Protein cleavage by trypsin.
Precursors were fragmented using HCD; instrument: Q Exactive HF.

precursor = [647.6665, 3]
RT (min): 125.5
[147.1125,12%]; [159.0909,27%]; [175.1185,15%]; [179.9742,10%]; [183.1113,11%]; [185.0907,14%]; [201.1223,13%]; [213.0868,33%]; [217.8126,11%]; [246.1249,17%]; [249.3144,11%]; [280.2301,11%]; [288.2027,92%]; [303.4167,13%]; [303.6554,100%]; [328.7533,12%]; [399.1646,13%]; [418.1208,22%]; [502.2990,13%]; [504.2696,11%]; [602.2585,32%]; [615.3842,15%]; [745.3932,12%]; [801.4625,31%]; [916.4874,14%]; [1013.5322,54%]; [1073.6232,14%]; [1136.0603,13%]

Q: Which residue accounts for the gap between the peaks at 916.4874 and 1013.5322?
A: Taking the difference yields 97.0448, in agreement with proline (P), residue mass 97.0528.

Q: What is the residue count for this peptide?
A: Its length is 16 residues.

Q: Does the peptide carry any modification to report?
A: Yes, it is modified: carbamidomethylation on C1.

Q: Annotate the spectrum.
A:
175.1185 y1
288.2027 y2
502.2990 y4
615.3842 y5
801.4625 y6
916.4874 y7
1013.5322 y8
602.2585 b5
246.1249 a2
185.0907 int PD-28
213.0868 int PD
399.1646 int PDW
159.0909 immonium W

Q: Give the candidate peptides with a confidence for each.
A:
1. C[Carbamidomethyl]LAQEVNIPDWIVDLR 99%

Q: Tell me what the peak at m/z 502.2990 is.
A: m/z 502.2990 is labelled y4, which refers to the last 4 residues (VDLR), charge 1+.